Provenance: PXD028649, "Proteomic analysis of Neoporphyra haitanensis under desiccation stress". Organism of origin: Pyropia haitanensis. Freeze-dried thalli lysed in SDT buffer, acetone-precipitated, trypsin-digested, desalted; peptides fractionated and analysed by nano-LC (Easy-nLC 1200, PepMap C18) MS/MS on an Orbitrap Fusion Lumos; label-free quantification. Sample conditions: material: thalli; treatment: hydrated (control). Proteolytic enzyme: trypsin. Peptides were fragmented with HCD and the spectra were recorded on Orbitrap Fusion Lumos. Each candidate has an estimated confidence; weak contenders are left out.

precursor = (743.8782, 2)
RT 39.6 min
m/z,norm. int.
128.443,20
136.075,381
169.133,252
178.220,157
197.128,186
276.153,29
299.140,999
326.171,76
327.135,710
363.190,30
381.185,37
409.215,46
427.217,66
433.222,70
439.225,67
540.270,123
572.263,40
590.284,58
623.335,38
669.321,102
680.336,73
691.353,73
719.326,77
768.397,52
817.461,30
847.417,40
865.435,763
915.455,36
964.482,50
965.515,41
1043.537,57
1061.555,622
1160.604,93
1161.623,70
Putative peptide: YYVPVPVETYEK (confident)
Modifications: none
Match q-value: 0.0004
Precursor neutral mass: 1485.742 Da
Annotated peaks: immonium Y = 136.075, int. VP-CO = 169.133, int. VP = 197.128, y2 = 276.153, a2 = 299.140, int. PVE = 326.171, b2 = 327.135, int. PVET = 427.217, y7(2+) = 433.222, y3 = 439.225, y4 = 540.270, int. PVETY = 590.284, y5 = 669.321, int. PVETYE = 719.326, y7-H2O = 847.417, y7 = 865.435, y8 = 964.482, y9-H2O = 1043.537, y9 = 1061.555, y10 = 1160.604